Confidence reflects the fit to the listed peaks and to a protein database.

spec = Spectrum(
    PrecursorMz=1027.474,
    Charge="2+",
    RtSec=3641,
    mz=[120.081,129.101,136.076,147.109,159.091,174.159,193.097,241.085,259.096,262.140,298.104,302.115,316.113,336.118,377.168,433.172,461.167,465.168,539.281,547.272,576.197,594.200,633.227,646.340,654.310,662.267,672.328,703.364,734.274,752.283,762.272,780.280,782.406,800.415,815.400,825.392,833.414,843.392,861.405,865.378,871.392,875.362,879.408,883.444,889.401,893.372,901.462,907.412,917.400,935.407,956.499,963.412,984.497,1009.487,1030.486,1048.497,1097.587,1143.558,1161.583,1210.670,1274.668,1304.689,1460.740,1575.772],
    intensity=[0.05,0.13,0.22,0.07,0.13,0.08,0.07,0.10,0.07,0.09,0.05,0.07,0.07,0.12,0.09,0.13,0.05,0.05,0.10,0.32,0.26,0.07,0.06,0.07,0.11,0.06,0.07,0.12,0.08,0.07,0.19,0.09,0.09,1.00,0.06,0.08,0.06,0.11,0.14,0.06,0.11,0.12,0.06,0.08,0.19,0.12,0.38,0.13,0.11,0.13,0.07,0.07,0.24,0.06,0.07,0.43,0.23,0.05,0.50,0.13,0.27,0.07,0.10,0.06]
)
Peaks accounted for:
y2 +DK	262.14
y3 +D	377.17
y5 +GL	547.27
y6 +V	646.34
y7 +G	703.36
y8 +P	800.42
y9 +T	901.46
y10 +M(ox)	1048.50
y11 +I	1161.58
y12 +L	1274.67
y13 +W	1460.74
y14 +D	1575.77
b2 +EE	259.10
b3 +G	316.11
b5 +YD	594.20
b6 +W	780.28
b7 +L	893.37
y1-H2O	129.10
y8-H2O	782.41
y9-H2O	883.44
y10-CH4SO	984.50
y10-H2O	1030.49
y11-CH4SO	1097.59
y11-H2O	1143.56
y12-CH4SO	1210.67
y15-NH3 2+	861.41
b2-H2O	241.09
b3-H2O	298.10
b4-H2O	461.17
b5-H2O	576.20
b6-H2O	762.27
b7-H2O	875.36
a6	752.28
a7	865.38
internal-DW	302.12
internal-GYD	336.12
internal-PGVGLD	539.28
imm(Y)	136.08
imm(W)	159.09
Sequence: EEGYDWLIM(ox)TPGVGLDDK (prob. 99%)
Mods: oxidation on M9
Elemental formula: C91H136N20O32S
Calculated monoisotopic mass: 2052.9350 Da
Bond coverage: 14 of 17
Stretches of unproven order: G14-L15, D17-K18

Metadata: Digest: trypsin.